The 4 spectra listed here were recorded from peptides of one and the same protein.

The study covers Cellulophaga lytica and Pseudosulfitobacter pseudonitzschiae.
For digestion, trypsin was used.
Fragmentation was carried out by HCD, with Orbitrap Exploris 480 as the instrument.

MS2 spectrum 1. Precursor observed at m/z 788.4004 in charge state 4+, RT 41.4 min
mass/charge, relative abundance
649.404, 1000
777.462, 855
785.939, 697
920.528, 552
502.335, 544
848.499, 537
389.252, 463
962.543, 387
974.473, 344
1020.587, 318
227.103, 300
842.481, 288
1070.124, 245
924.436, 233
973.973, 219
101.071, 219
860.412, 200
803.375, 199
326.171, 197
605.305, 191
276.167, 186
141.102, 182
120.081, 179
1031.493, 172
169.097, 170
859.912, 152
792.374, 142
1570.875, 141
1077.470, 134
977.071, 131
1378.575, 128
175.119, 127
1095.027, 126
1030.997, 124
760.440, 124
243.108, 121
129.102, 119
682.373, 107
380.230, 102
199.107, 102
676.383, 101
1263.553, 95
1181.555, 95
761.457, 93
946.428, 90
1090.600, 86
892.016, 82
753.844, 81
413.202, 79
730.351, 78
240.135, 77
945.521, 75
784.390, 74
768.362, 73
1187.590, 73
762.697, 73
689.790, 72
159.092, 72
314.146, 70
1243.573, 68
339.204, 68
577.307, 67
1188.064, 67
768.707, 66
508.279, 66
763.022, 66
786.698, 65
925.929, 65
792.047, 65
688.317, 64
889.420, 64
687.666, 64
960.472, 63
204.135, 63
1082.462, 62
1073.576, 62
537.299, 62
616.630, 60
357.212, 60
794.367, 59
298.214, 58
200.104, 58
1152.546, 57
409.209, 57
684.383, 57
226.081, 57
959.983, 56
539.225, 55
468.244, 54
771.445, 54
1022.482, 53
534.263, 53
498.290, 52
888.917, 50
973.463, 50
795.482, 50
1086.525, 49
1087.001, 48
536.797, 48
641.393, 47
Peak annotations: 175.119 (y1), 276.167 (y2), 389.252 (y3), 502.335 (y4), 649.404 (y5), 777.462 (y6), 848.499 (y7), 962.543 (y8), 1090.600 (y9), 169.097 (b2), 240.135 (b3), 339.204 (b4), 468.244 (b5), 605.305 (b6), 946.428 (b9), 1077.470 (b10), 1263.553 (b11), 1378.575 (b12), 689.790 (b12^2), 753.844 (b13^2), 803.375 (b14^2), 859.912 (b15^2), 924.436 (b16^2), 616.630 (b16^3), 973.973 (b17^2), 1030.997 (b18^2), 687.666 (b18^3), 1095.027 (b19^2), 730.351 (b19^3), 768.362 (b20^3), 792.047 (b21^3), 760.440 (y6-NH3), 380.230 (y6-H2O^2), 945.521 (y8-NH3), 1073.576 (y9-NH3), 536.797 (y9-H2O^2), 794.367 (b14-H2O^2), 1022.482 (b18-NH3^2), 141.102 (a2), 577.307 (a6), 200.104 (internal AQ), 243.108 (internal NQ), 314.146 (internal QNA), 101.071 (Q immonium), 120.081 (F immonium), 159.092 (W immonium), 537.299 (y9-H2O^2+i), 860.412 (b15^2+i), 974.473 (b17^2+i), 1031.493 (b18^2+i)
Assignment: APAVEHPDEMWDKVIEVNQNAQFILTR
Probability correct: 0.99

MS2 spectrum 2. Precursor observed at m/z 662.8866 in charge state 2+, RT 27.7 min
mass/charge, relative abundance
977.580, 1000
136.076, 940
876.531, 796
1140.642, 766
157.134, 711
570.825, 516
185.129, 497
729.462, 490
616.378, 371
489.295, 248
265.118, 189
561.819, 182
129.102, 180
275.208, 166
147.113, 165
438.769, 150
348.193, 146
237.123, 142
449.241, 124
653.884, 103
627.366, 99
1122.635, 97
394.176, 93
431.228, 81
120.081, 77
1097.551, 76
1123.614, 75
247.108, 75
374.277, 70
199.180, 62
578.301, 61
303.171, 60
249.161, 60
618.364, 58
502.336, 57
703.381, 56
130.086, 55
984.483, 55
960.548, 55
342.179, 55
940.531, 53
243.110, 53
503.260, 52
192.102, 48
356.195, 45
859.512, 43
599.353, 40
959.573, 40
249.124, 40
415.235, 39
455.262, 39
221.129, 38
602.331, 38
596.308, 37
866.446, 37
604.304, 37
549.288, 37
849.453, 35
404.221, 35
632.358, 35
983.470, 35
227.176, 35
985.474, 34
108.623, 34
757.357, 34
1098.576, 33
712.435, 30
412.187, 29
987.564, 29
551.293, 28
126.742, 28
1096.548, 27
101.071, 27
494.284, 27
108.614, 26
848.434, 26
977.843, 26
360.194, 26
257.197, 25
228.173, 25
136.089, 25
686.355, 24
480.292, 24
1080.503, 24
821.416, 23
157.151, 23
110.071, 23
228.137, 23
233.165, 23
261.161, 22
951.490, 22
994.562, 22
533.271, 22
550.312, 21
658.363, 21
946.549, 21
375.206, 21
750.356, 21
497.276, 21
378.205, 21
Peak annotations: 147.113 (y1), 275.208 (y2), 374.277 (y3), 502.336 (y4), 616.378 (y5), 729.462 (y6), 876.531 (y7), 438.769 (y7^2), 977.580 (y8), 489.295 (y8^2), 1140.642 (y9), 570.825 (y9^2), 627.366 (y10^2), 185.129 (b2), 348.193 (b3), 449.241 (b4), 596.308 (b5), 951.490 (b8), 129.102 (y1-H2O), 130.086 (y1-NH3), 257.197 (y2-H2O), 599.353 (y5-NH3), 712.435 (y6-NH3), 859.512 (y7-NH3), 959.573 (y8-H2O), 960.548 (y8-NH3), 480.292 (y8-H2O^2), 1122.635 (y9-H2O), 1123.614 (y9-NH3), 561.819 (y9-H2O^2), 618.364 (y10-H2O^2), 431.228 (b4-H2O), 578.301 (b5-H2O), 157.134 (a2), 653.884 (precursor-H2O^2), 221.129 (internal TF-CO), 233.165 (internal FI-CO), 237.123 (internal YT-CO), 243.110 (internal NQ), 247.108 (internal YT-H2O), 249.124 (internal TF), 261.161 (internal FI), 265.118 (internal YT), 342.179 (internal NQV), 356.195 (internal INQ), 360.194 (internal LYT-H2O), 375.206 (internal FIN), 378.205 (internal LYT), 394.176 (internal YTF-H2O), 412.187 (internal YTF), 455.262 (internal INQV), 503.260 (internal FINQ), 101.071 (Q immonium), 120.081 (F immonium), 136.076 (Y immonium)
Assignment: ALYTFINQVKK
Probability correct: 0.99

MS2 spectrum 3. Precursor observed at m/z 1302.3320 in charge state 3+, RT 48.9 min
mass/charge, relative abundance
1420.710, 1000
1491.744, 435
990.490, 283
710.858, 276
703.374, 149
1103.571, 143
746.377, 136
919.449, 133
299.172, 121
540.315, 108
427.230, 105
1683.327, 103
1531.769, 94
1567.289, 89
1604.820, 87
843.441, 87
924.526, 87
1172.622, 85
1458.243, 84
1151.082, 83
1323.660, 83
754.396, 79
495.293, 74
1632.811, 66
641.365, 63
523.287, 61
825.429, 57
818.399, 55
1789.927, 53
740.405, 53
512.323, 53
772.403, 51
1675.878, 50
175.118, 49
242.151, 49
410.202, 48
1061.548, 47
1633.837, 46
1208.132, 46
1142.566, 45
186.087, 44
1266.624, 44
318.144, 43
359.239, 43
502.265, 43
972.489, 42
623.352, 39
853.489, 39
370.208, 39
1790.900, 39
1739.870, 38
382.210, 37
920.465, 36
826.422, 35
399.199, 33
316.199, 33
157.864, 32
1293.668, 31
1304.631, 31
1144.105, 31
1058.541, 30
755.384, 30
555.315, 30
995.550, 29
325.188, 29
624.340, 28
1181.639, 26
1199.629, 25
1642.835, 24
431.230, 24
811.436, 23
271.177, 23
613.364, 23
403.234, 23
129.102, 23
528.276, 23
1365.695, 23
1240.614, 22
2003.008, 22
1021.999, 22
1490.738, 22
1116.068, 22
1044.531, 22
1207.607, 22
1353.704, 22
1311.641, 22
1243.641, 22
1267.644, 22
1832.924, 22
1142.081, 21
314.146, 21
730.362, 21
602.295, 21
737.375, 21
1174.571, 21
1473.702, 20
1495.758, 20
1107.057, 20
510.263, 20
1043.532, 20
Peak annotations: 175.118 (y1), 359.239 (y3), 703.374 (y6), 818.399 (y7), 919.449 (y8), 1103.571 (y10), 1266.624 (y11), 1323.660 (y12), 1420.710 (y13), 710.858 (y13^2), 1491.744 (y14), 746.377 (y14^2), 1604.820 (y15), 1675.878 (y16), 1789.927 (y17), 2003.008 (y19), 1144.105 (y22^2), 1172.622 (y23^2), 1208.132 (y24^2), 1365.695 (y26^2), 1531.769 (y29^2), 1567.289 (y30^2), 1632.811 (y31^2), 1683.327 (y32^2), 1739.870 (y33^2), 242.151 (b3), 299.172 (b4), 427.230 (b5), 540.315 (b6), 641.365 (b7), 772.403 (b8), 843.441 (b9), 1061.548 (b11), 1304.631 (b13), 1058.541 (b21^2), 1151.082 (b23^2), 1207.607 (b24^2), 1458.243 (b29^2), 271.177 (y2-NH3), 737.375 (y14-H2O^2), 1199.629 (y24-NH3^2), 410.202 (b5-NH3), 523.287 (b6-NH3), 623.352 (b7-H2O), 624.340 (b7-NH3), 754.396 (b8-H2O), 755.384 (b8-NH3), 825.429 (b9-H2O), 826.422 (b9-NH3), 972.489 (b10-H2O), 1043.532 (b11-H2O), 1044.531 (b11-NH3), 1473.702 (b14-NH3), 1107.057 (b22-NH3^2), 1142.081 (b23-H2O^2), 1142.566 (b23-NH3^2), 1311.641 (b27-NH3^2), 512.323 (a6), 613.364 (a7), 186.087 (internal GQ), 318.144 (internal PGY), 370.208 (internal AIGQ), 399.199 (internal NVNA), 431.230 (internal PGYI), 502.265 (internal PGYIA)
Assignment: GAIGQLTMAFANEWAGKGVNVNAIAPGYIATDNTEALR
Probability correct: 0.99

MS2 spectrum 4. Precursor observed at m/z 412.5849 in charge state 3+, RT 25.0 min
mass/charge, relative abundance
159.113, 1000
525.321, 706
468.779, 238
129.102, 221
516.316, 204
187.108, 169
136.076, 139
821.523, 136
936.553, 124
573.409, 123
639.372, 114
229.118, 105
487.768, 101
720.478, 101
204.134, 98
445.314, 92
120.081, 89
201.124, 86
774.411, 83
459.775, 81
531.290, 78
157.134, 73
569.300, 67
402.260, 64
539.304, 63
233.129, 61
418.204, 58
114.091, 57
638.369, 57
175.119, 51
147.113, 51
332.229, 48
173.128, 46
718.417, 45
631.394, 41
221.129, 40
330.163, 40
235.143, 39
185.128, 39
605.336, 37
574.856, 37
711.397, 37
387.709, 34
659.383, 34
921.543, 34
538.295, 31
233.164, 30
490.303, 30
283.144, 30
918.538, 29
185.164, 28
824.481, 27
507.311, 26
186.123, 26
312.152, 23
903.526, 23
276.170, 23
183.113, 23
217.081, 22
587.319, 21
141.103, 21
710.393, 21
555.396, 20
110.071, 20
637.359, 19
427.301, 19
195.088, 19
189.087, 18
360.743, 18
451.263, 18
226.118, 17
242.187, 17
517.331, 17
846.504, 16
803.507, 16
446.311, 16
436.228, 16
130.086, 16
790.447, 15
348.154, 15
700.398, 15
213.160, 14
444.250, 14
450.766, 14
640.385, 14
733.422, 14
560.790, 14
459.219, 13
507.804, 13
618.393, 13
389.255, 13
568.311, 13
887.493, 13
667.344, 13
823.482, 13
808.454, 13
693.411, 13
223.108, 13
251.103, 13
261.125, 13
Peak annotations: 147.113 (y1), 204.134 (y2), 332.229 (y3), 445.314 (y4), 573.409 (y5), 720.478 (y6), 360.743 (y6^2), 821.523 (y7), 936.553 (y8), 468.779 (y8^2), 525.321 (y9^2), 574.856 (y10^2), 187.108 (b2), 129.102 (y1-H2O), 130.086 (y1-NH3), 186.123 (y2-H2O), 427.301 (y4-H2O), 803.507 (y7-H2O), 402.260 (y7-H2O^2), 918.538 (y8-H2O), 459.775 (y8-H2O^2), 516.316 (y9-H2O^2), 774.411 (b7-NH3), 387.709 (b7-NH3^2), 887.493 (b8-NH3), 444.250 (b8-NH3^2), 507.804 (b9-H2O^2), 159.113 (a2), 185.164 (internal VL-CO), 189.087 (internal DT-CO), 201.124 (internal LD-CO), 213.160 (internal VL), 217.081 (internal DT), 229.118 (internal LD), 242.187 (internal KL), 276.170 (internal FK), 389.255 (internal FKL), 490.303 (internal TFKL), 120.081 (F immonium)
Assignment: SVLDTFKLKGK
Probability correct: 0.99

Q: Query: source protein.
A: 2-deoxy-D-gluconate 3-dehydrogenase (Celly_0409, F0RIB8, Cellulophaga lytica).

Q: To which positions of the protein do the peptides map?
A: SVLDTFKLKGK (2-12), ALYTFINQVKK (75-85), APAVEHPDEMWDKVIEVNQNAQFILTR (103-129), GAIGQLTMAFANEWAGKGVNVNAIAPGYIATDNTEALR (166-203).

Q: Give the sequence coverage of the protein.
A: 34% coverage, from 87 of 256 residues.